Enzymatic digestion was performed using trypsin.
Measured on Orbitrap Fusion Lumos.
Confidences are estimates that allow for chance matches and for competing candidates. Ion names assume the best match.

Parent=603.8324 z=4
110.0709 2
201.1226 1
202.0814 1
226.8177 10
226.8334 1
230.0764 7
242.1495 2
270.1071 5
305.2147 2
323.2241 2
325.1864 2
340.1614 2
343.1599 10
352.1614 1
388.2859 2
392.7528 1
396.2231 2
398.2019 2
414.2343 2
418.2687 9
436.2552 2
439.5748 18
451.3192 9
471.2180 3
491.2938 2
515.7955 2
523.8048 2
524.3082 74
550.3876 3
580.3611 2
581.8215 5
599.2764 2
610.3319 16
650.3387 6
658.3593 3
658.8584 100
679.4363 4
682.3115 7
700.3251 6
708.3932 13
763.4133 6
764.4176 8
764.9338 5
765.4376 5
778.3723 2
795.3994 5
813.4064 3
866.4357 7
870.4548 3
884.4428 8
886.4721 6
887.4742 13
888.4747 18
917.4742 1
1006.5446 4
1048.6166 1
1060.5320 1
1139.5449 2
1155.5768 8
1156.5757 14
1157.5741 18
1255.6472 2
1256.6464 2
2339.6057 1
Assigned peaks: 451.32 [y1+], 580.36 [y2+], 418.27 [y4++], 524.31 [y6++], 581.82 [y7++], 610.33 [y8++], 658.86 [y9++], 439.57 [y9+++], 708.39 [y10++], 764.93 [y11++], 230.08 [b2+], 343.16 [b3+], 471.22 [b4+], 599.28 [b6+], 700.33 [b7+], 813.41 [b8+], 884.44 [b9+], 515.80 [y6-NH3++], 650.34 [y9-NH3++], 682.31 [b7-H2O+], 795.40 [b8-H2O+], 866.44 [b9-H2O+], 202.08 [a2+], 242.15 [int(LQ)], 270.11 [int(PGD)], 305.21 [cleaved tag], 765.44 [y11++ M+1]
Best match: NDLQGATLAIVPGDPDRVEK(tmtpro)
Match confidence: 99%
Also possible: nothing close
PTMs: a TMTpro tag on K20 | Elemental formula: C98[13C]7H175N27[15N]2O35 | Calculated mass: 2411.2981 Da | Mass error: +1.0 ppm | Explained intensity: 68% | Cleavages seen: 15 of 19 | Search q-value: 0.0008 | Stretches of unproven order: N1-D2, G5-A6, P15-D16, R17-V18